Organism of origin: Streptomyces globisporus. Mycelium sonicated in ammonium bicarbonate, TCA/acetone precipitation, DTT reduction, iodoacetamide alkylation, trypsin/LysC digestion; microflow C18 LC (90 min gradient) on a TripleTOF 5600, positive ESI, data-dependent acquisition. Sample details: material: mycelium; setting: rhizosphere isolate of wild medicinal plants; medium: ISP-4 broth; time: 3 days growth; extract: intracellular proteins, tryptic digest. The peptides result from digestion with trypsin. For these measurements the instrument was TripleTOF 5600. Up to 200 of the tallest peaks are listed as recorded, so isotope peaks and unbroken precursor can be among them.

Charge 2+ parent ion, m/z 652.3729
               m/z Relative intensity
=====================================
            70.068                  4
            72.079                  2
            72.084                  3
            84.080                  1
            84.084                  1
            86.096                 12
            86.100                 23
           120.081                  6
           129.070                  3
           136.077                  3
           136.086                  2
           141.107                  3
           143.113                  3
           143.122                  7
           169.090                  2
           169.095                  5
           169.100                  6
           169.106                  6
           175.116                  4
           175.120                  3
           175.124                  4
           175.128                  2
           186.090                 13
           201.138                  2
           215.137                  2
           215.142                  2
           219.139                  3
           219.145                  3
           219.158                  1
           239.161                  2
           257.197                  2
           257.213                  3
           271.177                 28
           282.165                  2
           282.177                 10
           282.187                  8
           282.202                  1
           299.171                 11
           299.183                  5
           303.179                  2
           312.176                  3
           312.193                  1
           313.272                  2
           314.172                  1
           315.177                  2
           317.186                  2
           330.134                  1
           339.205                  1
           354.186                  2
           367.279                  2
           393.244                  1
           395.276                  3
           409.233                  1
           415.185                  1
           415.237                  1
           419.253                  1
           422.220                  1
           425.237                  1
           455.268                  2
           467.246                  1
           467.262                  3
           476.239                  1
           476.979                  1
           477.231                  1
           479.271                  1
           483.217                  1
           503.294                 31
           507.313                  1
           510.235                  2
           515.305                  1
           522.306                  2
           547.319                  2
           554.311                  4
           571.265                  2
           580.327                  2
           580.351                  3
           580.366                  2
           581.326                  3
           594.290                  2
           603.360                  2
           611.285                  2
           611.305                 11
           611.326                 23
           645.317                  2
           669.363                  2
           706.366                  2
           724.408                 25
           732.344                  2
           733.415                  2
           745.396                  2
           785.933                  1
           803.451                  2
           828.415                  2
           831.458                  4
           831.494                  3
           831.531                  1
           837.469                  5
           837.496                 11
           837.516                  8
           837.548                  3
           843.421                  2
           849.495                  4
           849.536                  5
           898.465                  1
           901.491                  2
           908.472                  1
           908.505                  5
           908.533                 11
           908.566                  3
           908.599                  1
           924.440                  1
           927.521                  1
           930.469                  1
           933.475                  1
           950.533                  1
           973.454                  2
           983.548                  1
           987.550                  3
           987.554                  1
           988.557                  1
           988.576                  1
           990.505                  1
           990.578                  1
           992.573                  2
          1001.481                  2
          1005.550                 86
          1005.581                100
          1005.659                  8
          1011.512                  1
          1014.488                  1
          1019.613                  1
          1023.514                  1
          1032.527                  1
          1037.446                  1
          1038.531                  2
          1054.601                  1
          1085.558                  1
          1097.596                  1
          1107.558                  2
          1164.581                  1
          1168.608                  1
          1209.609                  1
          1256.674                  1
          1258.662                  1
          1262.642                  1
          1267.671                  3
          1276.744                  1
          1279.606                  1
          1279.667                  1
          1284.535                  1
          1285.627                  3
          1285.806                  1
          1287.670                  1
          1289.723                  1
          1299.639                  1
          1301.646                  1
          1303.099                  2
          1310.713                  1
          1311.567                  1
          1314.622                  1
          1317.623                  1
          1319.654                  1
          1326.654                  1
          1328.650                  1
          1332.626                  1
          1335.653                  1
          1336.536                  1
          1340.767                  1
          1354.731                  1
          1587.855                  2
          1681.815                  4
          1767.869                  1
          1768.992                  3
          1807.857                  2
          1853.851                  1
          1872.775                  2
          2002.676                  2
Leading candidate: AGGIPALLGELHR
ID confidence: secure
Modifications: none; Chemical formula: C58H98N18O16; Calculated monoisotopic mass: 1302.7408 Da; Precursor mass error: -7.3 ppm; Bonds covered: 9 of 12; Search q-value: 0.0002; Protein's organism: Streptomyces globisporus; Neutral mass: 1302.731 Da
Peak assignments: {"1005.581": "y9", "503.294": "y9^2+", "271.177": "a4", "724.408": "y6", "611.326": "y5", "186.090": "b3", "86.096": "Imm-L/I", "908.533": "y8", "837.496": "y7", "299.171": "b4", "70.068": "Imm-P", "554.311": "y4", "467.262": "b6", "312.176": "y2", "581.326": "internal-PALLGE", "175.120": "y1", "580.351": "b7", "594.290": "y5-NH3", "992.573": "b11", "988.576": "y9-NH3", "339.205": "internal-GIPA", "419.253": "y7^2+"}